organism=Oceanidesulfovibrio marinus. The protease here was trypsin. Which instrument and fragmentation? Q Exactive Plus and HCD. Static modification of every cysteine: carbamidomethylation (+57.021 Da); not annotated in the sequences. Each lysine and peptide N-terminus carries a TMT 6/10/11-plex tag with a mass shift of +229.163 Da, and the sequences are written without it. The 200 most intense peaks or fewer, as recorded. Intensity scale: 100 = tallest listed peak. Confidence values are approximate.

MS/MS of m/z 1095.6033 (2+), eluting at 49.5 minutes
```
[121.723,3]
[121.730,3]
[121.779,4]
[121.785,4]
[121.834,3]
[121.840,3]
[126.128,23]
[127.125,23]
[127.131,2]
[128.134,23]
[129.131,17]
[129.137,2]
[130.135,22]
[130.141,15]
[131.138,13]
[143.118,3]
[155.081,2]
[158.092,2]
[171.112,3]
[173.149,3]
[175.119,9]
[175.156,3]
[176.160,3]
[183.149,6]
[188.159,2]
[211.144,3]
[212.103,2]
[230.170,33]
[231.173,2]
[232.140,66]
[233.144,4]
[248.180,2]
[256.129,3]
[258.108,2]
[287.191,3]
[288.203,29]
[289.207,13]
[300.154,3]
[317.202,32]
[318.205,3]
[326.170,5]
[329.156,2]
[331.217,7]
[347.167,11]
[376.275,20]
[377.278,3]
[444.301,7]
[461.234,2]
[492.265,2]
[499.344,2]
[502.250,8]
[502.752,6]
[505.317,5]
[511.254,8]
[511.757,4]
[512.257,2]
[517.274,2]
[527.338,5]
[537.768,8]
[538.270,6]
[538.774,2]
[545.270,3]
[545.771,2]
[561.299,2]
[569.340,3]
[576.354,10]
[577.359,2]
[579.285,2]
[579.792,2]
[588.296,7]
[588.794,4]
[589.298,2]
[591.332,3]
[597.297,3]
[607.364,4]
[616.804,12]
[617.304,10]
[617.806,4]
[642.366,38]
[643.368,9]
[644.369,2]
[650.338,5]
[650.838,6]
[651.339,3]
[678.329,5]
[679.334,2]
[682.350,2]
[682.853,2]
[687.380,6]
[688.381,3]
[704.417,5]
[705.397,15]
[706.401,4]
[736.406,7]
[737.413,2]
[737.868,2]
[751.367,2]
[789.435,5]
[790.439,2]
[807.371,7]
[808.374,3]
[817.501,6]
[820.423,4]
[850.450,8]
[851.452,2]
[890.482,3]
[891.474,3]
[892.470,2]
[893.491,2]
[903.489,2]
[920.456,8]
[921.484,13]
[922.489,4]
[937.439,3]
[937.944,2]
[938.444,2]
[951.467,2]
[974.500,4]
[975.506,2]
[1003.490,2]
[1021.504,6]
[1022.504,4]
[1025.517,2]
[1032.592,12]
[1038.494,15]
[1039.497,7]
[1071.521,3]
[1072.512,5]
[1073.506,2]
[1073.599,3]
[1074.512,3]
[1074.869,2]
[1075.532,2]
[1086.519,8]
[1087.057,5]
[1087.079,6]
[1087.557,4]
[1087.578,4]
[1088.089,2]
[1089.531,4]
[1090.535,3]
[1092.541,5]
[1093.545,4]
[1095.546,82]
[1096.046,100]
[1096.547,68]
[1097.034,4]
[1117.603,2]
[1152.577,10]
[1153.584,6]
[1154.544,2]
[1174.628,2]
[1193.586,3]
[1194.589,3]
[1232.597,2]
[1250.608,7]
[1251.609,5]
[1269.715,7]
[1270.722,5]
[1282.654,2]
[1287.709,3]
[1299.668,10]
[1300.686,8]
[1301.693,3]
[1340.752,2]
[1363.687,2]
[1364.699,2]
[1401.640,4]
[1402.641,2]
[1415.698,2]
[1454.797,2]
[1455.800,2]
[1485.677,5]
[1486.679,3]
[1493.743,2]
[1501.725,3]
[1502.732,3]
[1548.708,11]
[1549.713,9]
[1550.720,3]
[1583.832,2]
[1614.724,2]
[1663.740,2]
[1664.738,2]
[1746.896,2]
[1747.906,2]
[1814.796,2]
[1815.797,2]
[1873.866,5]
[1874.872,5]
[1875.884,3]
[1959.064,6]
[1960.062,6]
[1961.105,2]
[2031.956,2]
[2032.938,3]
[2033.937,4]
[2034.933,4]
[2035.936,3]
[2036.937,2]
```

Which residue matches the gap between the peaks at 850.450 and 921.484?
The peaks are 71.034 apart, matching alanine (A) with residue mass 71.037.

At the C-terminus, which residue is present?
Arginine, i.e. R.

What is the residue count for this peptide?
18 amino acid residues.

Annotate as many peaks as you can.
  232.140 y2
  230.170 whole tag
  128.134 reporter
  126.128 reporter
  127.125 reporter
  130.135 reporter
  129.131 reporter
  130.141 reporter
  921.484 b6
  131.138 reporter
  347.167 y3
  175.119 y1
  850.450 b5
  331.217 b1
  444.301 b2
  1269.715 y12
  736.406 b4
  1960.062 b16 M+1
  1959.064 b16
  1087.079 precursor-NH3²⁺
  1270.722 y12 M+1
  922.489 b6 M+1
  607.364 b3
  1087.578 precursor-NH3²⁺ M+1
  233.144 y2 M+1
  1073.599 y10
  1287.709 b10
  1340.752 y13
  1454.797 y14
  893.491 a6
  903.489 y8
  851.452 b5 M+1
  158.092 y1-NH3
  737.413 b4 M+1
  1117.603 b8
  1746.896 y16
  1583.832 y15
  129.137 reporter
  231.173 whole tag M+1
  1455.800 y14 M+1
  127.131 reporter
  561.299 y5
  329.156 y3-H2O
  1088.089 precursor-NH3²⁺ M+2
  1747.906 y16 M+1
  1174.628 b9

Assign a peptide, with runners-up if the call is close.
TLYENAPVGILQTTLN(+0.98)GR
P(correct): 0.99